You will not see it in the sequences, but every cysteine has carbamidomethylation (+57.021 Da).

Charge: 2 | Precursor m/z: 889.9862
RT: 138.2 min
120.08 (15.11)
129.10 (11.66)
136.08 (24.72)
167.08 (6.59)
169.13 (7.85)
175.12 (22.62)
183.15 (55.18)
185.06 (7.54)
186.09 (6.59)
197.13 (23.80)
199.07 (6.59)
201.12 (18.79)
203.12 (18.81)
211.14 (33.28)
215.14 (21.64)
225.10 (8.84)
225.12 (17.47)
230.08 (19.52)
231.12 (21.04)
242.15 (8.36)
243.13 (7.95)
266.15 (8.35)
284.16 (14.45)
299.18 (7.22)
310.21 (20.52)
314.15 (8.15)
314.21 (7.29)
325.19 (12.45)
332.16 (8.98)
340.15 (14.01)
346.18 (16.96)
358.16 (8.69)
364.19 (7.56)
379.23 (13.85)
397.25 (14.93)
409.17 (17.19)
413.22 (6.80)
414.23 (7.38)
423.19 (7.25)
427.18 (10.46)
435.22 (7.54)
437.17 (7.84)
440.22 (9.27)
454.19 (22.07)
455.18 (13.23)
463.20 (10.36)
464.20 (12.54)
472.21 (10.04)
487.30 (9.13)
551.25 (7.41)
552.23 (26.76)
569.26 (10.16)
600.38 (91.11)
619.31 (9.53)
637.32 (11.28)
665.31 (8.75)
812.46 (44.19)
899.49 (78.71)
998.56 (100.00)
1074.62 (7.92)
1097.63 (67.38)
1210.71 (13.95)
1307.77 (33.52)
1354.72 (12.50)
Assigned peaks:
- 175.12: y1+
- 487.30: y5+
- 600.38: y6+
- 812.46: y8+
- 899.49: y9+
- 998.56: y10+
- 1097.63: y11+
- 1210.71: y12+
- 1307.77: y13+
- 243.13: b2+
- 358.16: b3+
- 472.21: b4+
- 569.26: b5+
- 225.12: b2-H2O+
- 340.15: b3-H2O+
- 454.19: b4-H2O+
- 551.25: b5-H2O+
- 552.23: b5-NH3+
- 665.31: b6-NH3+
- 215.14: a2+
- 183.15: internal-PI-CO
- 211.14: internal-PI
- 230.08: internal-DN
- 266.15: internal-VSP-H2O
- 284.16: internal-VSP
- 310.21: internal-PIV
- 325.19: internal-NPI
- 440.22: internal-LDNP
Match: ELDNPIVVSPDIGGVVR
Posterior probability: 0.99
Runners-up: none in contention
PTMs: none | Chemical formula: C78H131N21O26 | Theoretical neutral mass: 1777.9574 Da | Error: +0.2 ppm | Matched intensity: 66% | Cleavages seen: 11 of 16 | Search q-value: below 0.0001

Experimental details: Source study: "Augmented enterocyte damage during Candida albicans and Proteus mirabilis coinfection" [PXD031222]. Species in the dataset: Candida albicans and Proteus mirabilis HI4320. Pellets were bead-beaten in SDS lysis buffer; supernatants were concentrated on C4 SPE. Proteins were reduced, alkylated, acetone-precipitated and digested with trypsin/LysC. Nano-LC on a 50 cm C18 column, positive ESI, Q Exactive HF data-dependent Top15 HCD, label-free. The sample: strain: HI4320; medium: KBM cell culture medium; treatment: none (unconditioned medium); time: 5 h. Peptides were produced with trypsin as the protease. Instrument of acquisition: Q Exactive HF.